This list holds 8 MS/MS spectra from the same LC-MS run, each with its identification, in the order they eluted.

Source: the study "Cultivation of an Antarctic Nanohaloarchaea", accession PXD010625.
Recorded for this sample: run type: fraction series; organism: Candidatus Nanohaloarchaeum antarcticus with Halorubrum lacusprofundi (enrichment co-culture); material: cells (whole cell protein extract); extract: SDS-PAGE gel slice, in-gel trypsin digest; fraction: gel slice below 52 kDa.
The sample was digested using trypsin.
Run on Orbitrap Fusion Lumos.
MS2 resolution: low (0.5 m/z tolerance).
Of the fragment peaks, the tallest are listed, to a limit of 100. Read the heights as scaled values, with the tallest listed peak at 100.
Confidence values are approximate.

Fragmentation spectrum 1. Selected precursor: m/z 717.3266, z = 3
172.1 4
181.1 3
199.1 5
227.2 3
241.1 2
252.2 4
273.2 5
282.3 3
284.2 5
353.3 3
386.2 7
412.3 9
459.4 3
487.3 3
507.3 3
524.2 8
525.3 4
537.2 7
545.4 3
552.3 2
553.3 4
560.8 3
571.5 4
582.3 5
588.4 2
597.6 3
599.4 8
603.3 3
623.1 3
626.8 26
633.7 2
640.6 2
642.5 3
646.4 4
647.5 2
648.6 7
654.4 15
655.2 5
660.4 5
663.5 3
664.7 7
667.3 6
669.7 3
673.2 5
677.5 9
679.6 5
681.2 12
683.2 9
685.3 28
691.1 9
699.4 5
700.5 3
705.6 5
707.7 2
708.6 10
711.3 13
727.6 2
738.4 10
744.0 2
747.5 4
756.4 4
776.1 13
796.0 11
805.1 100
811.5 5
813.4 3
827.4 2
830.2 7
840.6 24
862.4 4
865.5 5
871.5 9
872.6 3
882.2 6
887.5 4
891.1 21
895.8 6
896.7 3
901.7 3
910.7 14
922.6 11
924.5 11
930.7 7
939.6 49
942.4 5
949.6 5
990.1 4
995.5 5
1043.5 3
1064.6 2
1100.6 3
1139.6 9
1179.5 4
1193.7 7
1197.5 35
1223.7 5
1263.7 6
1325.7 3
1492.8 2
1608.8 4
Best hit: GNTPTAPGEKPGTAGEPTTHDD (99%)
Assignments:
386.2 y3
487.3 y4
588.4 y5
685.3 y6
871.5 y8
942.4 y9
1043.5 y10
1100.6 y11
1197.5 y12
599.4 y12^2+
1325.7 y13
663.5 y13^2+
756.4 y15^2+
1608.8 y16
805.1 y16^2+
840.6 y17^2+
891.1 y18^2+
939.6 y19^2+
626.8 y19^3+
990.1 y20^2+
172.1 b2
273.2 b3
924.5 y9-H2O
796.0 y16-H2O^2+
524.2 b6-H2O
654.4 y13-H2O^2+ or y20-H2O^3+
711.3 precursor-H2O^3+
872.6 y8 13C

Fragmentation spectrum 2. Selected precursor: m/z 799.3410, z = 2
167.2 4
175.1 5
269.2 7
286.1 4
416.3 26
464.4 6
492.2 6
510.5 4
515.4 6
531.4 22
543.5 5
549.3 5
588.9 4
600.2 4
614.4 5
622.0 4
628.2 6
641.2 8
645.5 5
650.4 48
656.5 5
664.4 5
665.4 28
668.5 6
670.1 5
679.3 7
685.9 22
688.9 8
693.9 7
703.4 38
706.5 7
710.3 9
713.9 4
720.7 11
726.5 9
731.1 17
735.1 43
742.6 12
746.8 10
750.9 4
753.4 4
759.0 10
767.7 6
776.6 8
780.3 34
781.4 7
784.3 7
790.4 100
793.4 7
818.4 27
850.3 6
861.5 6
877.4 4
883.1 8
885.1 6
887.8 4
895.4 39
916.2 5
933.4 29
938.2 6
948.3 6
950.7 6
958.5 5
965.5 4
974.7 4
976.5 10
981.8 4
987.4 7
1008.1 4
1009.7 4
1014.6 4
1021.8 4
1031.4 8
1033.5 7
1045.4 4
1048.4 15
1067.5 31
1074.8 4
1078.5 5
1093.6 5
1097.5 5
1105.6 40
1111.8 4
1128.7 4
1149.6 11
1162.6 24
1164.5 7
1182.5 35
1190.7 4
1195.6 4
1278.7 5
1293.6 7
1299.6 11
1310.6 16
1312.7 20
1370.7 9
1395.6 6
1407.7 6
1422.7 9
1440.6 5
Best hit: ERYTDDDGDDQIR (99%)
Assignments:
175.1 y1
416.3 y3
531.4 y4
703.4 y6
818.4 y7
933.4 y8
1048.4 y9
1149.6 y10
1312.7 y11
735.1 y12^2+
286.1 b2
665.4 b5
780.3 b6
895.4 b7
1067.5 b9
1182.5 b10
1310.6 b11
1031.4 y9-NH3
269.2 b2-NH3
877.4 b7-H2O
1164.5 b10-H2O
1293.6 b11-NH3
1395.6 a12
790.4 precursor-H2O^2+
781.4 b6 13C

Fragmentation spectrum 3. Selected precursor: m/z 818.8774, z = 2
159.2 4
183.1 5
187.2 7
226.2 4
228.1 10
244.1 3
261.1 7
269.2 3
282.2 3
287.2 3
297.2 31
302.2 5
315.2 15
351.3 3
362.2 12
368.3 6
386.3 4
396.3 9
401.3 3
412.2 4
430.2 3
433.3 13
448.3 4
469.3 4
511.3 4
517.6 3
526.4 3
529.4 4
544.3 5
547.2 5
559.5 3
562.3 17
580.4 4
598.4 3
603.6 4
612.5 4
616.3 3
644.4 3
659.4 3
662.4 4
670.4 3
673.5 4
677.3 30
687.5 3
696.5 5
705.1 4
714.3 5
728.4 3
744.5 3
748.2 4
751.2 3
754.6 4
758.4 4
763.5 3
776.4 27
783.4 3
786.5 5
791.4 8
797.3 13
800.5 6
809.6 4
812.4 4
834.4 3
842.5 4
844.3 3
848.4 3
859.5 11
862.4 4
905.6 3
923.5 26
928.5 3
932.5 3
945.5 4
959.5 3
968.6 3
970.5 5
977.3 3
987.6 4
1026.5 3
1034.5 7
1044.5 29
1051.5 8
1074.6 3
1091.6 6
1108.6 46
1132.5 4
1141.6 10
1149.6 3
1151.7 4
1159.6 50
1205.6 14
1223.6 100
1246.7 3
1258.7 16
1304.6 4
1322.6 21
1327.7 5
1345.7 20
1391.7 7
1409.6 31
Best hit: GAVSVDGQM[+15.9949]VDEATNK (99%)
Assignments:
261.1 y2
362.2 y3
433.3 y4
562.3 y5
677.3 y6
776.4 y7
923.5 y8
1051.5 y9
1108.6 y10
1223.6 y11
1322.6 y12
1409.6 y13
228.1 b3
315.2 b4
529.4 b6
714.3 b8
544.3 y5-H2O
659.4 y6-H2O
758.4 y7-H2O
1034.5 y9-NH3
1091.6 y10-NH3
1205.6 y11-H2O
1304.6 y12-H2O
1391.7 y13-H2O
297.2 b4-H2O
396.3 b5-H2O
511.3 b6-H2O
844.3 b9-NH3
1258.7 b13-NH3
287.2 a4
386.3 a5
932.5 a10

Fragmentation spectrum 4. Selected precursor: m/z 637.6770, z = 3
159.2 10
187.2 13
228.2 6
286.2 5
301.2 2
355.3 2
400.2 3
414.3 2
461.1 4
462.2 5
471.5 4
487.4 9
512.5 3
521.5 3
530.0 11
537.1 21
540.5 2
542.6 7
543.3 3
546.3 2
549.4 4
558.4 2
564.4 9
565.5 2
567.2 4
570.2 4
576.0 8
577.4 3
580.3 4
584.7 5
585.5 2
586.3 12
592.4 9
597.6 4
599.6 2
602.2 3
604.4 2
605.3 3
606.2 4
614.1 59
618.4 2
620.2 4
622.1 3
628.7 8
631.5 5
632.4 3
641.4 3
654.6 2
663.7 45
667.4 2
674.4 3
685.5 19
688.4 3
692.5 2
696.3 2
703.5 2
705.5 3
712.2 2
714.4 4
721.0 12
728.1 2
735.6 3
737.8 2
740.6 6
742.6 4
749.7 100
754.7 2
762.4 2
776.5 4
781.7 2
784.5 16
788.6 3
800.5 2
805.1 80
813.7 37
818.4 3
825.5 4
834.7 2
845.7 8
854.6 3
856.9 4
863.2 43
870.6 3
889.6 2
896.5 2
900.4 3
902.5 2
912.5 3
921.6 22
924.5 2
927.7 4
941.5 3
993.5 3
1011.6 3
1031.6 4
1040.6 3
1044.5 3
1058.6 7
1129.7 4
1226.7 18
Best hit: SVVQGDVPAHHVVVGSPAR (99%)
Assignments:
487.4 y5
685.5 y7
784.5 y8
921.6 y9
1058.6 y10
530.0 y10^2+
1129.7 y11
721.0 y14^2+
749.7 y15^2+
813.7 y16^2+
863.2 y17^2+
576.0 y17^3+
912.5 y18^2+
187.2 b2
286.2 b3
414.3 b4
564.4 b11^2+
228.2 y2-H2O
159.2 a2
586.3 y6 or b6
614.1 y12^2+ or b12^2+
663.7 y13^2+ or b13^2+
1226.7 y12 or b12

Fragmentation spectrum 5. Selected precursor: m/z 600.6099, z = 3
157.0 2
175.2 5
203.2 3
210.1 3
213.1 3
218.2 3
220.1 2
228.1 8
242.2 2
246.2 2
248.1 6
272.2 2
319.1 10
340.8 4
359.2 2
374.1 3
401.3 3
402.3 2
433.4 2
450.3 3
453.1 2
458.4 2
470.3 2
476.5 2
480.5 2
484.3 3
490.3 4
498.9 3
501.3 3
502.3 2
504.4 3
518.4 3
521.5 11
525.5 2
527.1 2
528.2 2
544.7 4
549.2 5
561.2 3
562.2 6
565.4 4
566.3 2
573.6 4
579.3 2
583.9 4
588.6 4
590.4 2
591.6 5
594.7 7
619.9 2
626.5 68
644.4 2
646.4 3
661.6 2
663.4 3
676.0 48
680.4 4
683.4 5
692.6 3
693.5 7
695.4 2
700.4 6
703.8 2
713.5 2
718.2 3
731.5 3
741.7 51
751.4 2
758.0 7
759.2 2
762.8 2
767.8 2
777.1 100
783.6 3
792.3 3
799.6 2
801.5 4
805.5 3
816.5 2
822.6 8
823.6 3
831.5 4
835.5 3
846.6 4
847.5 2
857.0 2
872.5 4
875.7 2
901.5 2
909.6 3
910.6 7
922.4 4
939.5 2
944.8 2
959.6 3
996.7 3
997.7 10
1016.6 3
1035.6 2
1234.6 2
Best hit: SC[+57.0215]AMVGAALSGDYDRAR (99%)
Assignments:
175.2 y1
246.2 y2
680.4 y5
939.5 y8
470.3 y8^2+
626.5 y12^2+
676.0 y13^2+
741.7 y14^2+
777.1 y15^2+
248.1 b2
319.1 b3
549.2 b5
228.1 y2-H2O

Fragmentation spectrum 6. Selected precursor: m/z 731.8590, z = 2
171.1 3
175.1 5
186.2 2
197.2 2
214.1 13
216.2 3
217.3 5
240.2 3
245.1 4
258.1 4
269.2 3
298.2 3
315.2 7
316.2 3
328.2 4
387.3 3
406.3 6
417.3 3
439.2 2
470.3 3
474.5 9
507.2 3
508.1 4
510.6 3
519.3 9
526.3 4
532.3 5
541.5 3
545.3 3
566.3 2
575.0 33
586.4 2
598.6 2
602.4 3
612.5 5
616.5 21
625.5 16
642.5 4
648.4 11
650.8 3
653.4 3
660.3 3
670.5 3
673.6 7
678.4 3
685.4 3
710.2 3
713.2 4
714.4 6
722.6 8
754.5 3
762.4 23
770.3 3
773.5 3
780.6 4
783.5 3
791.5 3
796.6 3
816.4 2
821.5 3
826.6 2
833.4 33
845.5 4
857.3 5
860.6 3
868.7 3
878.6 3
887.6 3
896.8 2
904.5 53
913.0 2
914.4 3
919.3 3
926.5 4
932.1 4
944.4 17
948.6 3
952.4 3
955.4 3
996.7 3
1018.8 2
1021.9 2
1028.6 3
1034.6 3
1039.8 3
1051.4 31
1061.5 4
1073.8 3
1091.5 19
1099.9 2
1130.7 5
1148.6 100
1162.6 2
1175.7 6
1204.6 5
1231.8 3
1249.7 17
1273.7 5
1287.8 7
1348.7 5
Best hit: VNTPFAANELAC[+57.0215]R (99%)
Assignments:
175.1 y1
406.3 y3
519.3 y4
648.4 y5
762.4 y6
833.4 y7
904.5 y8
1051.4 y9
1148.6 y10
575.0 y10^2+
1249.7 y11
625.5 y11^2+
214.1 b2
315.2 b3
944.4 b9
616.5 y11-H2O^2+
197.2 b2-NH3
298.2 b3-NH3
926.5 b9-H2O
186.2 a2
602.4 a6
722.6 precursor-H2O^2+

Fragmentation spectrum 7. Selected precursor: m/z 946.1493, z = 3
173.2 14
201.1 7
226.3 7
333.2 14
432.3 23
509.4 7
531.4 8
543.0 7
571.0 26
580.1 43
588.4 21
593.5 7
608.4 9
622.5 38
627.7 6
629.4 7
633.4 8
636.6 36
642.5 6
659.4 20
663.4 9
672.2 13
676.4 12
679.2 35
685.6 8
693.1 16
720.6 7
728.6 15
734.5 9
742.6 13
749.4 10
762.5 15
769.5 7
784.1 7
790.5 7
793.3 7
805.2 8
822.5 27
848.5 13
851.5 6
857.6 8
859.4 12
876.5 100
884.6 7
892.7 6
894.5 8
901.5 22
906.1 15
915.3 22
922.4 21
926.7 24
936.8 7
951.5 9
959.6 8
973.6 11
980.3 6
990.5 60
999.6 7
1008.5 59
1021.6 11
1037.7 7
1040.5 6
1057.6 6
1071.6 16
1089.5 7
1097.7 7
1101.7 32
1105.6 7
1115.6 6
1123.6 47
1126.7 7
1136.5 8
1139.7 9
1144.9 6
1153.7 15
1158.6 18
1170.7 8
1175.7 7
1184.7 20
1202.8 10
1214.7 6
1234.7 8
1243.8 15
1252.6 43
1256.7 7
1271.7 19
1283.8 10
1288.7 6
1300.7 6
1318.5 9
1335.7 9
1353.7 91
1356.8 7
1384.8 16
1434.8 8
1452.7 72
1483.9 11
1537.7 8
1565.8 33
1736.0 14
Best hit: SIFERENPKGIIVTEDGEYAGVVGEK (99%)
Assignments:
333.2 y3
432.3 y4
531.4 y5
588.4 y6
659.4 y7
822.5 y8
951.5 y9
1008.5 y10
1123.6 y11
1252.6 y12
1353.7 y13
1452.7 y14
1565.8 y15
1736.0 y17
201.1 b2
633.4 b5
762.5 b6
876.5 b7
973.6 b8
1101.7 b9
1158.6 b10
580.1 b10^2+
1271.7 b11
636.6 b11^2+
1384.8 b12
693.1 b12^2+
1483.9 b13
742.6 b13^2+
857.6 b15^2+
915.3 b16^2+
1089.5 b19^2+
1153.7 b21^2+
990.5 y10-H2O
1105.6 y11-H2O
1234.7 y12-H2O
1335.7 y13-H2O
1434.8 y14-H2O
859.4 b7-NH3
906.1 b16-H2O^2+
173.2 a2
1356.8 a12
1243.8 a11 or b23-H2O^2+

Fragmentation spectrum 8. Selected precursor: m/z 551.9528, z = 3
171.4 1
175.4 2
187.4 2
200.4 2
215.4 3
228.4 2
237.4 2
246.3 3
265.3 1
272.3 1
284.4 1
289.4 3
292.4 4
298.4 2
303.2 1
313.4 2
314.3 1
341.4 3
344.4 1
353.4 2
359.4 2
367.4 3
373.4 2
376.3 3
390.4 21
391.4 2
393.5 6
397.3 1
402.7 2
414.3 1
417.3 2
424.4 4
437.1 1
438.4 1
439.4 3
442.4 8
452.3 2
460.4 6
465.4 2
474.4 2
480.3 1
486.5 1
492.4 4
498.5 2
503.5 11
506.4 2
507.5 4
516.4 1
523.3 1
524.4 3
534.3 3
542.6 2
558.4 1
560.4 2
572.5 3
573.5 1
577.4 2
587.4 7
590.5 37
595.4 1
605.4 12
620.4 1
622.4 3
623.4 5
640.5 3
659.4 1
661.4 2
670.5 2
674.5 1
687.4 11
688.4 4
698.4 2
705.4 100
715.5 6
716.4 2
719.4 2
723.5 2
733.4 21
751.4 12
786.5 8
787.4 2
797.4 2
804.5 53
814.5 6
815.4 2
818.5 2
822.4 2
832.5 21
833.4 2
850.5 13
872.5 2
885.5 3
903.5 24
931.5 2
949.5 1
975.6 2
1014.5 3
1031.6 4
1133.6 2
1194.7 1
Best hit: SGTLTYQVVDSLTNR (99%)
Assignments:
289.4 y2
390.4 y3
503.5 y4
590.5 y5
705.4 y6
804.5 y7
903.5 y8
1031.6 y9
246.3 b3
359.4 b4
460.4 b5
623.4 b6
751.4 b7
376.3 b7^2+
850.5 b8
572.5 y5-H2O
687.4 y6-H2O
786.5 y7-H2O
885.5 y8-H2O
1014.5 y9-NH3
442.4 b5-H2O
605.4 b6-H2O
733.4 b7-H2O
832.5 b8-H2O
931.5 b9-H2O
391.4 y3 13C
573.5 y5-H2O 13C
833.4 b8-H2O 13C